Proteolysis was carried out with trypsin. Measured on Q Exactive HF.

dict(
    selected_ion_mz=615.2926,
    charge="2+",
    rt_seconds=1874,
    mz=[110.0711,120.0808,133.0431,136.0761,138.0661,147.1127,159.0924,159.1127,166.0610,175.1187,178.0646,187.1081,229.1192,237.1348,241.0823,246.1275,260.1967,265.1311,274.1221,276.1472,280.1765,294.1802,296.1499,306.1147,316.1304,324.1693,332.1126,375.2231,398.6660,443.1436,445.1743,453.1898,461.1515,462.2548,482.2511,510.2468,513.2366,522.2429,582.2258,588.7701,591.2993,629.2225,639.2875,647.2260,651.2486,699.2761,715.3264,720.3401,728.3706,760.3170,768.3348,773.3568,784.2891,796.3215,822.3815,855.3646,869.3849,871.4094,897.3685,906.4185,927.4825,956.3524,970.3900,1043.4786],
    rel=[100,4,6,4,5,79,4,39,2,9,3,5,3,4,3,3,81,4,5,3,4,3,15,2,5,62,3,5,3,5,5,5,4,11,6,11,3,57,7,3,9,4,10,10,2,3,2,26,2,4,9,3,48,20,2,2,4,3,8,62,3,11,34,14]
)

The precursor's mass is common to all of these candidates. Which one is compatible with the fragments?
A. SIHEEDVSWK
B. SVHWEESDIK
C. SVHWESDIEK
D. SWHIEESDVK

Option B. Count of matched b and y ions: 1 for A, 17 for B, 11 for C and 3 for D.

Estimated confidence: 0.99
Peak identities:
110.07 → imm. H
147.11 → y1
159.09 → imm. W
159.11 → a2
187.11 → b2
229.12 → internal DI
237.13 → internal VH
260.20 → y2
296.15 → y5(2+)
316.13 → internal WE
324.17 → b3
375.22 → y3
445.17 → internal WEE
453.19 → internal HWE
461.15 → internal EESD
462.25 → y4
482.25 → a4
510.25 → b4
513.24 → y8-H2O(2+)
522.24 → y8(2+)
582.23 → internal HWEE
591.30 → y5
639.29 → b5
720.34 → y6
768.33 → b6
855.36 → b7
906.42 → y7
970.39 → b8
1043.48 → y8